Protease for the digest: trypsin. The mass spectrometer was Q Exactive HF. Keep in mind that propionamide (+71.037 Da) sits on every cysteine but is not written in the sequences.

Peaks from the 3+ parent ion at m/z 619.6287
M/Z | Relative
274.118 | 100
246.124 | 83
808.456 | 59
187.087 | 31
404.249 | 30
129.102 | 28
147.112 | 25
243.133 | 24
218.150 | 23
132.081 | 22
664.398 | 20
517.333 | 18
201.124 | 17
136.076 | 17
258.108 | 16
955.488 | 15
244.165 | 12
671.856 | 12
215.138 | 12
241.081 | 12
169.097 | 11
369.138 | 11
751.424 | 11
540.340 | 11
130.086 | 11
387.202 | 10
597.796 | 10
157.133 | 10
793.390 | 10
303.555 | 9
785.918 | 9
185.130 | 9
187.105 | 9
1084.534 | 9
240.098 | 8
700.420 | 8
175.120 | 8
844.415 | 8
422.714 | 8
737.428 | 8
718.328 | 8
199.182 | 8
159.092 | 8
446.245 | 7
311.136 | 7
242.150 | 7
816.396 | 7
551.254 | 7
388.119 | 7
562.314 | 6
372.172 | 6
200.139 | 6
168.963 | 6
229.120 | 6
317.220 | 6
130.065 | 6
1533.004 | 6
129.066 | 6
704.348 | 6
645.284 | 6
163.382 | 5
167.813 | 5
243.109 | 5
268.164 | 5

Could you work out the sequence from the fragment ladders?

The uncharged mass of the precursor at m/z 619.6287 (3+) is 1855.864 Da.

The y ions, taken from the C-terminus, build up from water plus a proton (19.018):
y1 147.112: +128.094 = K
y2 218.150: +71.038 = A
y3 317.220: +99.070 = V
y4 404.249: +87.029 = S
y5 517.333: +113.084 = L/I
y6 664.398: +147.065 = F
y7 751.424: +87.026 = S
y8 808.456: +57.032 = G
y9 955.488: +147.032 = M(+15.99)
y10 1084.534: +129.046 = E
Mass difference, last y ion to MH+: 772.34 = a gap (residues unknown)

b ladder, read from the N-terminal end, beginning with a proton (1.007):
b2 274.118: +273.111 = a gap that could be C(+71.04) + V, or S + W
b3 387.202: +113.084 = L/I
b5 645.284: +258.082 = tentatively E + E

Across the two ladders, b 645.284 to the complement of y 1084.534: 128.06 = Q

Sequence with mass gaps: <gap 273.111>L<gap 258.082>QEM[+15.9949]GSFLSVAK. Each L may be isoleucine.

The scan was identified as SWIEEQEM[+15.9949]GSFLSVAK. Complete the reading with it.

273.111: SW, 273.111 by calculation
258.082: EE, 258.085 by calculation
Calculated mass 1855.866 Da; observed 1855.864 Da.

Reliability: very high
Peak assignments: 147.11 y1, 218.15 y2, 317.22 y3, 404.25 y4, 517.33 y5, 664.40 y6, 751.42 y7, 808.46 y8, 955.49 y9, 1084.53 y10, 274.12 b2, 387.20 b3, 645.28 b5, 129.10 y1-H2O, 130.09 y1-NH3, 200.14 y2-H2O, 201.12 y2-NH3, 597.80 y11-H2O(2+), 246.12 a2, 215.14 IE-CO internal, 240.10 EQ-H2O internal, 243.13 IE internal, 258.11 EQ internal, 159.09 immonium W